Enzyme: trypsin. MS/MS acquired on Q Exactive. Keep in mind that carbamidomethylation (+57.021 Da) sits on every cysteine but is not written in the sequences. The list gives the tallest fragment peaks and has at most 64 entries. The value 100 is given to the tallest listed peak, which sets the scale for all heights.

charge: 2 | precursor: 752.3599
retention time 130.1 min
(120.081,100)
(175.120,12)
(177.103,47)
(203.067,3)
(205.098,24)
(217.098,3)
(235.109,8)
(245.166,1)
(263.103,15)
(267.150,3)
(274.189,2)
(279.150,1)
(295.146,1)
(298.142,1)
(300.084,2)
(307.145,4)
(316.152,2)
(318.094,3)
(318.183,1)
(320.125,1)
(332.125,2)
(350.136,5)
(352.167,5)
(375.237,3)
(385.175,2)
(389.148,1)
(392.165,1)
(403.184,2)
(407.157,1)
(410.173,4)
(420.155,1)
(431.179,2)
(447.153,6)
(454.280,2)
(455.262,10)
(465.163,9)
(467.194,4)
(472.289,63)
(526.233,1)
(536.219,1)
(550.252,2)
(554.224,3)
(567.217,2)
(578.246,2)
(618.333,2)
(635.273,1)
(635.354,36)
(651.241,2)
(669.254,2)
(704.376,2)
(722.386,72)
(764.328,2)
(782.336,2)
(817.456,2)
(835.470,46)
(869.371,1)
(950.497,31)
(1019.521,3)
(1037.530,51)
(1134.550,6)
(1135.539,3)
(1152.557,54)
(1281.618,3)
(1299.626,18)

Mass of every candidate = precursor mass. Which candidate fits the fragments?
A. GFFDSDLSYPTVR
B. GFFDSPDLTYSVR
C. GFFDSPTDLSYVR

It's A: GFFDSDLSYPTVR.

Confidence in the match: 99%
Labelled peaks:
120.081	immonium F
722.386	y6
472.289	y4
1152.557	y10
1037.530	y9
177.103	a2
835.470	y7
635.354	y5
950.497	y8
205.098	b2
1299.626	y11
263.103	int FD
175.120	y1
455.262	y4-NH3
465.163	int FDSD
235.109	int FD-CO
1134.550	y10-H2O
352.167	b3
350.136	int FDS
467.194	b4
410.173	int FFD
203.067	int DS
318.094	int DSD
1019.521	y9-H2O
375.237	y3
1281.618	y11-H2O
267.150	int FF-CO
554.224	b5
1135.539	y10-NH3
651.241	b6-H2O
332.125	int FDS-H2O
316.152	int SDL
274.189	y2
704.376	y6-H2O
403.184	int SDLS
669.254	b6
300.084	int DSD-H2O
764.328	b7-H2O
817.456	y7-H2O
431.179	int DSDL
782.336	b7
454.280	y4-H2O
536.219	b5-H2O
295.146	int FF
298.142	int SDL-H2O
869.371	b8
526.233	a5